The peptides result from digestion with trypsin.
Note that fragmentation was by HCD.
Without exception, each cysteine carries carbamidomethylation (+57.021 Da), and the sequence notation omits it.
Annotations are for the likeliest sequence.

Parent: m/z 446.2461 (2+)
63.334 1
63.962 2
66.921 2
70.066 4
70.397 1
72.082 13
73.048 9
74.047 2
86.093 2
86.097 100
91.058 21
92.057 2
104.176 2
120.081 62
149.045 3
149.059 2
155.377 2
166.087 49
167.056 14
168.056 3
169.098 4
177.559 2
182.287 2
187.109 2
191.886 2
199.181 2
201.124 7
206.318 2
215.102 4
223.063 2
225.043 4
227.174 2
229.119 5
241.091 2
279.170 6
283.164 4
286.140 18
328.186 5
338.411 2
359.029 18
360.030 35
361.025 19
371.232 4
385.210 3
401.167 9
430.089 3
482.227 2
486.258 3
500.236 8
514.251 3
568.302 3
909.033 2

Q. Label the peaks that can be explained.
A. [(86.10, "Imm-L/I"), (120.08, "Imm-F"), (166.09, "y1+"), (286.14, "int. DIG"), (72.08, "Imm-V"), (401.17, "int. DIGD"), (500.24, "b5+"), (201.12, "int. DI-CO"), (279.17, "y2+"), (229.12, "int. DI"), (328.19, "b3+"), (215.10, "b2+"), (385.21, "b4+"), (227.17, "int. IL"), (187.11, "a2+"), (199.18, "int. IL-CO"), (482.23, "b5-H2O+")]

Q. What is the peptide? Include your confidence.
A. VDIGDILF - very high

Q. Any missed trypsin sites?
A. No missed sites.

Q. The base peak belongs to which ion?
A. The ion observed at m/z 86.097 is Imm-L/I. It represents the immonium ion of leucine or isoleucine.

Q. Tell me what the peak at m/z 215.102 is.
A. The peak at m/z 215.102 is assigned to b2+, which represents the first 2 residues (VD), charge 1+.